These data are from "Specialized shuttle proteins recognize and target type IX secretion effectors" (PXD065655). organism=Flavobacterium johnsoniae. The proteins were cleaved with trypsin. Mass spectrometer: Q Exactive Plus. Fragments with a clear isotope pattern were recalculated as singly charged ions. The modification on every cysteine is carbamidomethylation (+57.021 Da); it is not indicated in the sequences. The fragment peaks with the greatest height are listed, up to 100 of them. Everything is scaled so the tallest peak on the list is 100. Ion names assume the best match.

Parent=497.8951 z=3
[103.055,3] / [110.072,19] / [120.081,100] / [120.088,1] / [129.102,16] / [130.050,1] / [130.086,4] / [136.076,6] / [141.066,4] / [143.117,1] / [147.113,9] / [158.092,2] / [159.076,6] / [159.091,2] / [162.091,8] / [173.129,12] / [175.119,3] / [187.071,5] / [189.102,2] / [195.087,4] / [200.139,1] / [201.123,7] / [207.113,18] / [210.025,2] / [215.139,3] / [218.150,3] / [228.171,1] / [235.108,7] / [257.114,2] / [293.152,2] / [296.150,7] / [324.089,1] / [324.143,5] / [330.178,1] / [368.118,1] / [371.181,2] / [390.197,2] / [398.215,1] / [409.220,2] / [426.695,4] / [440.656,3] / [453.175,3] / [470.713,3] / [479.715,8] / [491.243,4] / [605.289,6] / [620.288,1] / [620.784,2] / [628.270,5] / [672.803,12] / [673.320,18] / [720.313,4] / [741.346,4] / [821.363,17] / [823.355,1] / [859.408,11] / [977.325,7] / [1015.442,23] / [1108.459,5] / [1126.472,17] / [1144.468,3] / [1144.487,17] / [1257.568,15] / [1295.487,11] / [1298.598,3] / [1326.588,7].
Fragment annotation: 147.113 -> y1 +K; 218.150 -> y2 +A; 390.197 -> y4 +GS(fo); 491.243 -> y5 +T; 605.289 -> y6 +N; 720.313 -> y7 +D; 821.363 -> y8 +T; 479.715 -> y9++ +H; 1015.442 -> y10 +G; 1144.487 -> y11 +E; 1257.568 -> y12 +I; 672.803 -> y13++ +S; 235.108 -> b2 +FS; 129.102 -> y1-H2O; 130.086 -> y1-NH3; 200.139 -> y2-H2O; 201.123 -> y2-NH3; 470.713 -> y9-H2O++; 1126.472 -> y11-H2O; 620.288 -> y12-H2O++; 1326.588 -> y13-H2O; 330.178 -> b3-H2O; 207.113 -> a2; 141.066 -> internal TG-H2O; 159.076 -> internal TG; 187.071 -> internal EG; 195.087 -> internal GH; 110.072 -> immonium H; 120.081 -> immonium F; 620.784 -> y12-H2O++ iso1
Potential peptides:
- FSIEGHTDNTGS(fo)AK | fairly confident, 85%
Elemental formula: C62H94N18O25; Mass error: -0.2 ppm; Matched intensity: 70%; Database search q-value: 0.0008; Protein match: Thrombospondin type 3 repeat-containing protein (SAMN05444388_109118, A0A1M5S404); Protein positions: 408-421; Organism: Flavobacterium johnsoniae; Measured neutral mass: 1490.663 Da